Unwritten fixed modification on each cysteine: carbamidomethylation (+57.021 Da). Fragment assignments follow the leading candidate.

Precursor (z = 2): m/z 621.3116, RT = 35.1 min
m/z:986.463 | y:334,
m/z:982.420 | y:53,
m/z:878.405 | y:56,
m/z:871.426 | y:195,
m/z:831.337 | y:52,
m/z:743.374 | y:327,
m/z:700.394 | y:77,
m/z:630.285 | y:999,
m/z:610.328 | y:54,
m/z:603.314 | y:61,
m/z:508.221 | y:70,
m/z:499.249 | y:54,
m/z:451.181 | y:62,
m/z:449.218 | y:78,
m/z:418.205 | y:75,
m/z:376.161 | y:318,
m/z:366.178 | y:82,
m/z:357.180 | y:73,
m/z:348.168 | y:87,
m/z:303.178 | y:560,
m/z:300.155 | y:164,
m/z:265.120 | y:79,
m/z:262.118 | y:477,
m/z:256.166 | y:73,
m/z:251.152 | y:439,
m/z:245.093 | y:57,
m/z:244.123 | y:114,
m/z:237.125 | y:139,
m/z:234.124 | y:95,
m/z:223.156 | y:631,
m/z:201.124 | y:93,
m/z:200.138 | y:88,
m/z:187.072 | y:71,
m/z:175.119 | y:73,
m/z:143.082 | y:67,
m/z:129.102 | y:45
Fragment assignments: y1 +R (175.12), y2 +Q (303.18), y3 +D (418.21), y5 +PD (630.29), y6 +L (743.37), y7 +Q (871.43), y8 +D (986.46), b2 +AA (143.08), b3 +L (256.17), b5 +DQ (499.25), int(ALD) (300.16), int(LDQ) (357.18)
Leading candidate: AALDQLPDDQR - firm
Calculated mass: 1240.6048 Da
Error: +3.1 ppm
Bond coverage: 8 of 10
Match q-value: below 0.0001
Observed mass: 1240.609 Da
Order not fixed by the main ion series: P7-D8

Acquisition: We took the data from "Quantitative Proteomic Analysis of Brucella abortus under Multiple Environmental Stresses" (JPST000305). Material from Brucella abortus was analysed. Experimental condition: strain: 104-M; material: cells. Digestion of the proteins employed trypsin. Instrument for these spectra: Q Exactive.